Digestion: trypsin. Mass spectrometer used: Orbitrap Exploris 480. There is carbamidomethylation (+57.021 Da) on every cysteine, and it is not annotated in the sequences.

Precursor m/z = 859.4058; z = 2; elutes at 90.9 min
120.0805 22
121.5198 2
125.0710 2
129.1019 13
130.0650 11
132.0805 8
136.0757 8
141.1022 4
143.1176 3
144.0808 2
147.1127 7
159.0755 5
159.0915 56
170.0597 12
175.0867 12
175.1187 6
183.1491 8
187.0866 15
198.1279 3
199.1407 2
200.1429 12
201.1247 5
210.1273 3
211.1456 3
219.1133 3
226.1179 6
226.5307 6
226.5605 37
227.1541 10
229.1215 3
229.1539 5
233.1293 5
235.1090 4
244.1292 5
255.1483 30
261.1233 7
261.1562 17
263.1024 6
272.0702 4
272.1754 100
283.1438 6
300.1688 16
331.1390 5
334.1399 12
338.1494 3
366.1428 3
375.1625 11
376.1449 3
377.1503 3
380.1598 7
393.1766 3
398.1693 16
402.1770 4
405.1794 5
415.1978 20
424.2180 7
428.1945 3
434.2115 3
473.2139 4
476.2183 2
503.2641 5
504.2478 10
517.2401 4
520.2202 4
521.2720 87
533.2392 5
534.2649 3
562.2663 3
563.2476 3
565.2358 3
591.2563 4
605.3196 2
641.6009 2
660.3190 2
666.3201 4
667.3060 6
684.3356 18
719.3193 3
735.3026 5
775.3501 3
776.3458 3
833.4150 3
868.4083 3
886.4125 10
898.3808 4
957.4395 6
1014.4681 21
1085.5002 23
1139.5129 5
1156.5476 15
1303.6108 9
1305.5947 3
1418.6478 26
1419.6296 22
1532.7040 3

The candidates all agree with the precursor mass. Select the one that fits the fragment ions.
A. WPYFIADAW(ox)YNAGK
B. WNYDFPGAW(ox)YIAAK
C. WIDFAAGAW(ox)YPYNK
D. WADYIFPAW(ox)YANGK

Option C. Per candidate, the matched b and y ions number 1 for A, 1 for B, 15 for C and 1 for D.

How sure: 90%
Fragment assignments:
y1+	147.11
y2+	261.16
y3+	424.22
y4+	521.27
y5+	684.34
y6+	886.41
y7+	957.44
y8+	1014.47
y9+	1085.50
y10+	1156.55
y11+	1303.61
y12+	1418.65
b2+	300.17
b3+	415.20
b4+	562.27
y1-H2O+	129.10
y2-NH3+	244.13
y4-H2O+	503.26
y4-NH3+	504.25
y5-NH3+	667.31
y10-NH3+	1139.51
a2+	272.18
internal FA	219.11
internal YP-CO	233.13
internal DF-CO	235.11
internal YP	261.12
internal DF	263.10
internal GAW(ox)	331.14
internal DFA	334.14
internal W(ox)Y-CO	338.15
internal W(ox)Y	366.14
internal AGAW(ox)	402.18
internal DFAA	405.18
immonium F	120.08
immonium Y	136.08
immonium W	159.09